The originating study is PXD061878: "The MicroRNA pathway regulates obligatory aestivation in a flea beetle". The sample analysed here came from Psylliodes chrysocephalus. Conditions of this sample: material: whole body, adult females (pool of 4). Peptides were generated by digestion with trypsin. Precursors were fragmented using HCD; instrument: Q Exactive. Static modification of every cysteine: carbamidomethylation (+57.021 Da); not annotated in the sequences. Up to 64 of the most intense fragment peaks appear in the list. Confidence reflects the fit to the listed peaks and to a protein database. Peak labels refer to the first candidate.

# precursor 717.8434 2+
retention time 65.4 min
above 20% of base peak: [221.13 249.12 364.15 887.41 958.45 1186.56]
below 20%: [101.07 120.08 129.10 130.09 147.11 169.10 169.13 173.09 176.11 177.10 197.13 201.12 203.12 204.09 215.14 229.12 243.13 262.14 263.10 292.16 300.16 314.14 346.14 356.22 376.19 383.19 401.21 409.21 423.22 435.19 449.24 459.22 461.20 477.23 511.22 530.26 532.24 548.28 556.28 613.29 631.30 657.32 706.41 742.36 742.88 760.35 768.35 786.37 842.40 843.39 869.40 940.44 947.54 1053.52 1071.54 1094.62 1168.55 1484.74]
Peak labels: 147.11 = y1, 262.14 = y2, 409.21 = y3, 556.28 = y4, 657.32 = y5, 786.37 = y6, 887.41 = y7, 958.45 = y8, 1071.54 = y9, 1186.56 = y10, 249.12 = b2, 364.15 = b3, 477.23 = b4, 548.28 = b5, 129.10 = y1-H2O, 130.09 = y1-NH3, 768.35 = y6-H2O, 869.40 = y7-H2O, 940.44 = y8-H2O, 1053.52 = y9-H2O, 1168.55 = y10-H2O, 346.14 = b3-H2O, 459.22 = b4-H2O, 530.26 = b5-H2O, 760.35 = b7-H2O, 221.13 = a2, 449.24 = a4, 173.09 = internal AT, 201.12 = internal DL-CO, 229.12 = internal DL, 263.10 = internal FD, 300.16 = internal DLA, 376.19 = internal FDL, 511.22 = internal TFFD, 120.08 = imm F
Candidate: TFDLATETFFDK [99%]
Modifications: none; Molecular formula: C67H95N13O22; Calculated monoisotopic mass: 1433.6715 Da; Mass error: +0.5 ppm; Intensity explained: 83%; Cleavages seen: 10 of 11; From protein: Complex III subunit 9 (PSYICH_LOCUS9784, A0A9P0D172); Taxon: Psylliodes chrysocephalus; Measured neutral mass: 1433.672 Da; Stretches of unproven order: T1-F2